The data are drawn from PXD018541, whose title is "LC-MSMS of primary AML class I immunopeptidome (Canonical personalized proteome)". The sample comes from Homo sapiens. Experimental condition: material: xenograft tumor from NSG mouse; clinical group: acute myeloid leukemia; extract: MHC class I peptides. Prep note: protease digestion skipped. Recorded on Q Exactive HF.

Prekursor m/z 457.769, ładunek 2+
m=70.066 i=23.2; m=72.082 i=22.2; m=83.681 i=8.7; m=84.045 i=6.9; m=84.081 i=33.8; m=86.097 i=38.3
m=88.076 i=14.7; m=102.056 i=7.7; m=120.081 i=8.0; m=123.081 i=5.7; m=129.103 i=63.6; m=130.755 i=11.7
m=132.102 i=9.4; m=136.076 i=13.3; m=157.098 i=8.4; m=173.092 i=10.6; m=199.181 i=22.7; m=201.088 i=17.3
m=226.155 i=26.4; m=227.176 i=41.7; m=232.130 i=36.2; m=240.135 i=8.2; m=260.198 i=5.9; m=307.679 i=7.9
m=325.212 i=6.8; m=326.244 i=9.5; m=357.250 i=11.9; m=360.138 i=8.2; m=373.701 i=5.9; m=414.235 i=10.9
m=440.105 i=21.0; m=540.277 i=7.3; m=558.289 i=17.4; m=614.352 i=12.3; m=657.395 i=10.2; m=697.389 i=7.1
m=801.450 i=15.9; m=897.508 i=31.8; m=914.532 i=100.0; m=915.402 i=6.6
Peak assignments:
* 132.102 = y1 +L
* 260.198 = y2 +K
* 357.250 = y3 +P
* 657.395 = y7
* 414.235 = b4
* 558.289 = b6 +GS
* 240.135 = b2-H2O
* 540.277 = b6-H2O
* 914.532 = precursor
* 70.066 = imm. P
* 72.082 = imm. V
* 84.045 = imm. E-H2O
* 84.081 = imm. K-NH3
* 86.097 = imm. L/I
* 102.056 = imm. E
Proposed peptide: KEGVGSPKL, probability 99%
Formula: C40H71N11O13
From protein: E3 ubiquitin-protein ligase UBR4 (UBR4, Q5T4S7)
Location: 452-460
Precursor neutral mass: 913.523 Da